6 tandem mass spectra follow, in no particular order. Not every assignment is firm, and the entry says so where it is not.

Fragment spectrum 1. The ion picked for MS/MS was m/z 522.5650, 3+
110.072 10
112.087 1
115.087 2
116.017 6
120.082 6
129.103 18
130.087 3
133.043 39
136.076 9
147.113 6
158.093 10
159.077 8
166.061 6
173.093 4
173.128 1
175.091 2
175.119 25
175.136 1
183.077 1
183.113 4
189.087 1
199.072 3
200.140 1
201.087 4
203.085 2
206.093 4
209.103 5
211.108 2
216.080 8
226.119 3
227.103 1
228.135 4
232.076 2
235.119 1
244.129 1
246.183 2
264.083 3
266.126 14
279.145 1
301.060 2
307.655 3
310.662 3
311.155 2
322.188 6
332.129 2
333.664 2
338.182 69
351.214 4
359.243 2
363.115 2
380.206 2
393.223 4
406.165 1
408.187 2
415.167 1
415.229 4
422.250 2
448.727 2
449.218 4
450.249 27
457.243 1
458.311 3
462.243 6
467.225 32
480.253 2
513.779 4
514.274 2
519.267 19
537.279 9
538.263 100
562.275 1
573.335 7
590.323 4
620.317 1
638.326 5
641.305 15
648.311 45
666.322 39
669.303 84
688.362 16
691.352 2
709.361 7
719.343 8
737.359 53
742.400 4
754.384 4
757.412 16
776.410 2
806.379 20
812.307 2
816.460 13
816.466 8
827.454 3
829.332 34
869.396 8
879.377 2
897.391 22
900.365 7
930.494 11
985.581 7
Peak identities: immonium H 110.072, immonium R-NH3 112.087, immonium C(cam) 133.043, immonium Y 136.076, y1-NH3 158.093, internal-AS 159.077, internal-EA-CO 173.093, internal-MA-CO 175.091, y1 175.119, internal-EA-H2O 183.077, internal-EA 201.087, internal-MA 203.085, internal-AC(cam) 232.076, b2 266.126, internal-HIA 322.188, internal-MAE 332.129, b6²⁺ 333.664, y2 338.182, a3 351.214, internal-AC(cam)M 363.115, y6-H2O²⁺ 406.165, y6²⁺ 415.167, a4 422.250, y3-H2O 449.218, b4 450.249, y3 467.225, b5-H2O 519.267, b5 537.279, y4 538.263, a6 638.326, b6-H2O 648.311, b6 666.322, y5 669.303, a7 709.361, b7-H2O 719.343, b7 737.359, y6-NH3 812.307, y6 829.332, a8 869.396, b8-H2O 879.377, b8 897.391, y7 900.365
Top hit: (cam)-AHIASEAC(cam)MAEYR
Confidence in the match: leaning, 65%
Other contenders: AH(cam)IASEAC(cam)MAEYR (doubtful, 5%)

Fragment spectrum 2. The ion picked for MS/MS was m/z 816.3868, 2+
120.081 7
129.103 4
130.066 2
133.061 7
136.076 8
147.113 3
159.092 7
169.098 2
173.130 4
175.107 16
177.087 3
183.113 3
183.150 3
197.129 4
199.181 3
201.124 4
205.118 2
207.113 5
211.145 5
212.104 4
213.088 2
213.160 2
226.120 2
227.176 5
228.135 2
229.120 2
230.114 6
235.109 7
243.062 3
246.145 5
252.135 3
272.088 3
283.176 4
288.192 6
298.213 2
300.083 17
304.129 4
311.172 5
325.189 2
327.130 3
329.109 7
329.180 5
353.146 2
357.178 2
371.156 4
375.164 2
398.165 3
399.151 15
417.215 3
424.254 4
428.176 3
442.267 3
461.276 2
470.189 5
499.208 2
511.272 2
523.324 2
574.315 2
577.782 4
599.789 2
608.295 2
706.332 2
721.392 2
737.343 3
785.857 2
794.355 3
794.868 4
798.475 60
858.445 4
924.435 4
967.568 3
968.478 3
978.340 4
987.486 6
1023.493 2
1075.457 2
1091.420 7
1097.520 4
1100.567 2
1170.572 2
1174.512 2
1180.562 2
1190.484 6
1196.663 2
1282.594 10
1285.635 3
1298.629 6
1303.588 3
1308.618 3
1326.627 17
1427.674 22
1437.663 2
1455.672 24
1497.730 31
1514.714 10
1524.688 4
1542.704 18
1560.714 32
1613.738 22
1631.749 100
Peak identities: immonium F 120.081, y2 177.087, b3-H2O 212.104, b3 230.114, b4-H2O 311.172, b4 329.180, b5-H2O 424.254, b5 442.267, b6-H2O 523.324, b9 968.478, y8 978.340, y9 1091.420, b10 1097.520, b11-H2O 1180.562, y10 1190.484, a12 1298.629, y11 1303.588, b12-H2O 1308.618, b12 1326.627, a13 1427.674, b13-H2O 1437.663, b13 1455.672, a14 1514.714, b14-H2O 1524.688, b14 1542.704, y14 1560.714, precursor 1631.749
Top hit: AGTVLVLFEETQESA + a potassium ion in place of a proton (+37.956 Da) (site open)
Confidence in the match: fairly confident, 90%
Other contenders: none

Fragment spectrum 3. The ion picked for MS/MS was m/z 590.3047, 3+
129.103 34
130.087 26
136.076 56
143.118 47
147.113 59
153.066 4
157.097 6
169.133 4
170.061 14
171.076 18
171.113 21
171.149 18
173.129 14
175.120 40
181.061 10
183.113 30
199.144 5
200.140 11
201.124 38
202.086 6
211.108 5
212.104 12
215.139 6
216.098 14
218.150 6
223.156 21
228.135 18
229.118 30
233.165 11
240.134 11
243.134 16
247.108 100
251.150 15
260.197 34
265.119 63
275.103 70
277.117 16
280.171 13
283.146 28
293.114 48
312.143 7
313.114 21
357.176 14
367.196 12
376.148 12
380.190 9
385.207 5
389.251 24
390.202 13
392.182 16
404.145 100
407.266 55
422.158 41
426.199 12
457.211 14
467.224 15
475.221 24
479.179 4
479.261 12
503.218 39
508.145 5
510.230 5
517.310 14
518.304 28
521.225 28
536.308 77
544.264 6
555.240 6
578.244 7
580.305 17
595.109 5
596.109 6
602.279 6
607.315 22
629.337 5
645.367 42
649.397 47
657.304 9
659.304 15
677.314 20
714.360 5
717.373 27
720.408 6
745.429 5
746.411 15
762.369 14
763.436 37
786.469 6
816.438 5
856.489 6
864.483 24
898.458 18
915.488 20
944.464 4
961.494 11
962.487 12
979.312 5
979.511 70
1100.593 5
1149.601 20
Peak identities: y1-H2O 129.103, y1-NH3 130.087, immonium Y 136.076, internal-GL-CO 143.118, y1 147.113, internal-VG 157.097, internal-GL 171.113, internal-VV-CO 171.149, internal-VV 199.144, internal-NI-CO 200.140, internal-EV-CO 201.124, internal-EV-H2O 211.108, internal-IE-CO 215.139, internal-TN 216.098, internal-NI 228.135, internal-EV 229.118, internal-IE 243.134, y2 260.197, a2 265.119, b2-H2O 275.103, internal-EF 277.117, b2 293.114, internal-NIE 357.176, internal-EVVG 385.207, internal-IEF 390.202, internal-YEV 392.182, b3-H2O 404.145, y3 407.266, b3 422.158, b4-H2O 503.218, y4-H2O 518.304, b4 521.225, y4 536.308, b5-H2O 602.279, y5 649.397, b6-H2O 659.304, b6 677.314, y6-H2O 745.429, y6-NH3 746.411, y6 763.436, y7 864.483, y8-H2O 961.494, y8-NH3 962.487, y8 979.511
Top hit: EYEVVGLS(fo)TNIEFLK
Confidence in the match: fairly confident, 90%
Other contenders: none
Elemental formula: C81H125N17O27
Precursor mass error: -0.5 ppm
Cleavages seen: 12 of 14

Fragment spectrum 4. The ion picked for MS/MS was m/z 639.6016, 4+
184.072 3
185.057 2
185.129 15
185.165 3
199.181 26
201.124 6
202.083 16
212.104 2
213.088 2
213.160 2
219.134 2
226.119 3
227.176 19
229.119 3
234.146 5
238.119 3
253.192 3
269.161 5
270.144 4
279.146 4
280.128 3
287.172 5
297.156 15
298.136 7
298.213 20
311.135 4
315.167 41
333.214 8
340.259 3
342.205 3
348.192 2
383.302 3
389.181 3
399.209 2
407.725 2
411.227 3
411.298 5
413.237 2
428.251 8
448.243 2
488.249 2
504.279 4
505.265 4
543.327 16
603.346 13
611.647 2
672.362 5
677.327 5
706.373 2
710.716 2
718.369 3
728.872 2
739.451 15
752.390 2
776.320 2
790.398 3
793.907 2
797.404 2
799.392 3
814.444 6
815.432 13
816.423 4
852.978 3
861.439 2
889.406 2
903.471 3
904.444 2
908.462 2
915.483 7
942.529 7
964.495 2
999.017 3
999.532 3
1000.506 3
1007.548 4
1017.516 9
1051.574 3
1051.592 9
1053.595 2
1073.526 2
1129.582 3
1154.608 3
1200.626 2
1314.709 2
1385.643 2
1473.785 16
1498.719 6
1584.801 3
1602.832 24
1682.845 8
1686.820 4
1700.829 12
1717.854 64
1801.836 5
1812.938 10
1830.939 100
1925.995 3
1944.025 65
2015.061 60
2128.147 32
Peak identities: b2-H2O 184.072, b2-NH3 185.057, internal-LA 185.129, internal-LI-CO 199.181, internal-SL 201.124, b2 202.083, internal-PN 212.104, internal-PN(deam) 213.088, internal-LI 227.176, internal-LD 229.119, y2 234.146, a3 287.172, b3-H2O 297.156, internal-ILA 298.213, b3 315.167, y3 333.214, internal-LIL 340.259, internal-ILD 342.205, y8-NH3²⁺ 399.209, y8²⁺ 407.725, b4-NH3 411.227, internal-LILA 411.298, internal-AILD 413.237, b4 428.251, y5 504.279, y6 603.346, y18³⁺ 672.362, y8 814.444, y13 1473.785, y14 1602.832, y15-NH3 1700.829, y15 1717.854, y16-H2O 1812.938, y16 1830.939, y17 1944.025, y18 2015.061, y19 2128.147
Top hit: NSLILAILDEYRPN(deam)KPNVGNVSK
Confidence in the match: leaning, 80%
Other contenders: NSLILAILDEYRPNKPN(deam)VGNVSK (doubtful, 15%)

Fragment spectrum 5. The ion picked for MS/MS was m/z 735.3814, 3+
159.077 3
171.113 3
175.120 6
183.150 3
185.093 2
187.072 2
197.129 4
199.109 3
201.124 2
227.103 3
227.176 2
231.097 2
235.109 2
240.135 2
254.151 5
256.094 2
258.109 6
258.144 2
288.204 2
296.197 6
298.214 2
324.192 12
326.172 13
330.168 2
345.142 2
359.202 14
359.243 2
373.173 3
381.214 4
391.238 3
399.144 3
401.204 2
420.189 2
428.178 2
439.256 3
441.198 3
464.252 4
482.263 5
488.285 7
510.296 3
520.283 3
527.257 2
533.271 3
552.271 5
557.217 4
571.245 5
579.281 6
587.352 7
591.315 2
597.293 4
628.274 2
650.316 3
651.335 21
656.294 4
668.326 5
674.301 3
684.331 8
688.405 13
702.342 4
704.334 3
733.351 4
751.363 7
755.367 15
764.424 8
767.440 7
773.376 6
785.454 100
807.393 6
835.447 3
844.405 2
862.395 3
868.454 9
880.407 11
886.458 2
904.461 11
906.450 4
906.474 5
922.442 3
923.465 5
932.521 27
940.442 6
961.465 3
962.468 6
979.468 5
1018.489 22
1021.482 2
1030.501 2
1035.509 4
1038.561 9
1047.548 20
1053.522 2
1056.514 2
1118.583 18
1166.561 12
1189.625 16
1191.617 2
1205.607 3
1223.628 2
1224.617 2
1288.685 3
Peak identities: -
Top hit: no confident match

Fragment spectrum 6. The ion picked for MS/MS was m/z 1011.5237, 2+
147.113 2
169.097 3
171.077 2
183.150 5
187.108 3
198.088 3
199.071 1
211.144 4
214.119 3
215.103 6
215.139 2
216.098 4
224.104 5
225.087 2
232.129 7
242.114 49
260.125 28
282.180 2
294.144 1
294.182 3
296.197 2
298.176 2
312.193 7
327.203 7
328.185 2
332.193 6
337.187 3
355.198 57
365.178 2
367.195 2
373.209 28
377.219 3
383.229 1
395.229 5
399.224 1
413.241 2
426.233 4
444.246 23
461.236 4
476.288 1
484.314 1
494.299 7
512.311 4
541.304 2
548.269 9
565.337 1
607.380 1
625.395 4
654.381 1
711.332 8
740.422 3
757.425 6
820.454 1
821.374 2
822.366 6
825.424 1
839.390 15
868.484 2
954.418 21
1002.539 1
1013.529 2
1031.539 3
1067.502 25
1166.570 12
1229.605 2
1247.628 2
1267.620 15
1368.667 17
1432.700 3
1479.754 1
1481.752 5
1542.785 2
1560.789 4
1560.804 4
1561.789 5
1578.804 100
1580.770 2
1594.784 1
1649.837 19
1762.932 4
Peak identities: y1 147.113, internal-AP 169.097, internal-PL-CO 183.150, internal-PL 211.144, internal-TL 215.139, a2 232.129, b2-H2O 242.114, b2 260.125, internal-LAP 282.180, internal-PLT-H2O 294.182, internal-PLT 312.193, internal-VID 328.185, y3 332.193, b3-H2O 355.198, b3 373.209, internal-TLAP 383.229, internal-PLTT 413.241, b4-H2O 426.233, b4 444.246, y4 461.236, internal-PLTTV 512.311, b5 541.304, y5 548.269, internal-PLTTVI 625.395, b6 654.381, y6 711.332, y7-H2O 821.374, y7-NH3 822.366, y15²⁺ 825.424, y7 839.390, y8 954.418, y9 1067.502, y10 1166.570, y11 1267.620, y12 1368.667, y13 1481.752, y14-H2O 1560.789, y14-H2O M+1 1561.789, y14 1578.804, y15 1649.837, y16 1762.932
Top hit: (cam)-TTLAPLTTVIDQYSEGQK
Confidence in the match: leaning, 70%
Other contenders: none

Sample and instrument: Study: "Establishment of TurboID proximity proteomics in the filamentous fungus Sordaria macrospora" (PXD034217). The material is from Sordaria macrospora. Proteolysis was carried out with trypsin. What were the spectra measured on? Q Exactive HF. Fragments with a clear isotope pattern were recalculated as singly charged ions.